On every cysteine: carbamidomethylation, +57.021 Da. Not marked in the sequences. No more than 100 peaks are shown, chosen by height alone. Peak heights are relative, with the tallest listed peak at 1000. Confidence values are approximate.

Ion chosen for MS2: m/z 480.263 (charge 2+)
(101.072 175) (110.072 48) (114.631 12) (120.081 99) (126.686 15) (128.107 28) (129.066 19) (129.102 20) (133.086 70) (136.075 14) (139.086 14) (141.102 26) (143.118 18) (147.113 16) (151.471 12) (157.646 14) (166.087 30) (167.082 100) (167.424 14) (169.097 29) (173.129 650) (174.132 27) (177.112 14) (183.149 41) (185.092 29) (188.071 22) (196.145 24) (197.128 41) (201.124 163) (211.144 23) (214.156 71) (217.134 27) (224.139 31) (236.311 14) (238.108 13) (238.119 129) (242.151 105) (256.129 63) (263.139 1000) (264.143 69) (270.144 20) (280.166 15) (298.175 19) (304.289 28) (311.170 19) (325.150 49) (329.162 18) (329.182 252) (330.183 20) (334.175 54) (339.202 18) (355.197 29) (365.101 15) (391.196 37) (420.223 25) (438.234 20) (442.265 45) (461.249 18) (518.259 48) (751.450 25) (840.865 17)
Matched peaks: y(1) (166.087); y(2) (263.139); y(3) (334.175); y(5) (518.259); b(2) (201.124); b(3) (329.182); b(4) (442.265); b(3)-H2O (311.170); a(2) (173.129); internal AP-CO (141.102); internal PS-H2O (167.082); internal AP (169.097); internal LP-CO (183.149); internal PS (185.092); internal LP (211.144); internal IQ-CO (214.156); internal PSA-H2O (238.119); internal IQ (242.151); internal PSA (256.129); internal LPS-H2O (280.166); internal LPS (298.175); internal QLP (339.202); immonium Q (101.072); immonium F (120.081); a(2) iso1 (174.132); y(2) iso1 (264.143); b(3) iso1 (330.183)
Shortlist: {"SIQLPSAPF": "very strong"}
Mods: none | Molecular formula: C45H70N10O13 | Calculated monoisotopic mass: 958.5124 Da | Intensity explained: 81% | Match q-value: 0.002 | Measured neutral mass: 958.511 Da | Termini: one end was not made by the enzyme | Residues whose order the peaks leave open: S1-I2, P5-S6

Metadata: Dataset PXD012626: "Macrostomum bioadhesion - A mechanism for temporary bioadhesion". The sample was sourced from Macrostomum lignano. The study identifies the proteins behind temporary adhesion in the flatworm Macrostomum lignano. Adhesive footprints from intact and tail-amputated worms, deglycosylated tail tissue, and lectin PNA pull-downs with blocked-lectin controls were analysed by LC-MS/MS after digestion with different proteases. Conditions of this sample: strain: DV1. Cleaved with trypsin. Instrument: Q Exactive (fragmentation by HCD).